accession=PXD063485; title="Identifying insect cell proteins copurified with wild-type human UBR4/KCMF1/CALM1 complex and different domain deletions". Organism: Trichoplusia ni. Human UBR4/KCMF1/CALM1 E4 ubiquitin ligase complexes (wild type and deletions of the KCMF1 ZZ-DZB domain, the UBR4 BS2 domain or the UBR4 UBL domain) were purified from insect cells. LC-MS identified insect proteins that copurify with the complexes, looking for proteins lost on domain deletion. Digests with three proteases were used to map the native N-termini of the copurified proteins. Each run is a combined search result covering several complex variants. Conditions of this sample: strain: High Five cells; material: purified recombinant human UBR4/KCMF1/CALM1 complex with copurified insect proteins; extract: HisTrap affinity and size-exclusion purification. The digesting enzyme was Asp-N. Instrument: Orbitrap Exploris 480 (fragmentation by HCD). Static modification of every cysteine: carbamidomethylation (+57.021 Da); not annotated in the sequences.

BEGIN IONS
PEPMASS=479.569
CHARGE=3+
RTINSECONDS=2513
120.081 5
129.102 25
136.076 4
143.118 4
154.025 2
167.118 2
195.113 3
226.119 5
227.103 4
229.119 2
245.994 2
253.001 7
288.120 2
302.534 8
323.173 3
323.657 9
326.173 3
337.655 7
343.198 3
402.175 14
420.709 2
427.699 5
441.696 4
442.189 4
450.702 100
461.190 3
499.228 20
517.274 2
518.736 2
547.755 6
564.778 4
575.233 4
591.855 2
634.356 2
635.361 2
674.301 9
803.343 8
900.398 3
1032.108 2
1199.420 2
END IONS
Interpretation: DAHHNVEPPPPQV
Confidence: high, 99%
Modifications: none; Intensity explained: 71%; From protein: Ankyrin repeat domain-containing protein 17 isoform X1 (LOC113496677, A0A7E5VUF2); Position in protein: 2262-2274; Organism: Trichoplusia ni; Precursor neutral mass: 1435.685 Da; Order taken from the database: D1-H4, P11-V13
Peak labels:
- 450.702: b8^2+
- 499.228: b9^2+
- 402.175: b7^2+
- 674.301: b6
- 803.343: b7
- 337.655: b6^2+
- 547.755: b10^2+
- 226.119: internal-PQ
- 442.189: b8-17^2+
- 441.696: b8-18^2+
- 227.103: internal-EP
- 575.233: b5
- 195.113: internal-PP
- 900.398: b8
- 461.190: b4
- 326.173: y3-17
- 343.198: y3
- 323.173: internal-PPQ
- 288.120: b5^2+
- 517.274: internal-PPPPQ
- 634.356: y6
- 167.118: internal-PP-28
- 229.119: y2-17